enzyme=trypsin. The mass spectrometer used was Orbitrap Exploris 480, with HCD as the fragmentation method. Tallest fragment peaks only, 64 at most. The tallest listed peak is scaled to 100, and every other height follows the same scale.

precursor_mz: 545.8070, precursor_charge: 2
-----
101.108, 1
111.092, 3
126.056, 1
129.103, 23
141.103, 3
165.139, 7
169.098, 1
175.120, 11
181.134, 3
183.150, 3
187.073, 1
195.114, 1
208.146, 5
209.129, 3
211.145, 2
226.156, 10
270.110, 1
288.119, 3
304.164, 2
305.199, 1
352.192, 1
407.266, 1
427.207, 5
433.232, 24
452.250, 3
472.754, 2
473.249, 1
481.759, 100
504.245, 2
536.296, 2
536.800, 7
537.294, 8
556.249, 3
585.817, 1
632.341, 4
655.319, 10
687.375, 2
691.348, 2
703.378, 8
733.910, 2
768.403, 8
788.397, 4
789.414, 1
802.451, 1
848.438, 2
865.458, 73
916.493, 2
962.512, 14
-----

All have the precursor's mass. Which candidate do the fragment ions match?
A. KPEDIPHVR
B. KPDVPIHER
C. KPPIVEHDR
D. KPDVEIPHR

Choice C, KPPIVEHDR. In terms of matched b and y ions, the counts are 7 for A, 9 for B, 11 for C and 7 for D.

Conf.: 0.99
Labelled peaks:
ion	m/z
a1	101.108
y1	175.120
int. PI-CO	183.150
int. PP	195.114
b2-H2O	208.146
b2-NH3	209.129
int. PI	211.145
b2	226.156
b3-H2O	305.199
int. PPIV	407.266
y3	427.207
y7++	433.232
y8-H2O++	472.754
y8-NH3++	473.249
y8++	481.759
precursor-H2O++	536.800
precursor-NH3++	537.294
y4	556.249
y5	655.319
int. PIVEHD	691.348
y6	768.403
y7-NH3	848.438
y7	865.458
b8	916.493
y8	962.512
Probable co-eluting peptide: ADTVAKAEER [z=2] - b2 187.073, b3 288.119, y2 304.164, y4 504.245, y5 632.341, y6 703.378, y7 802.451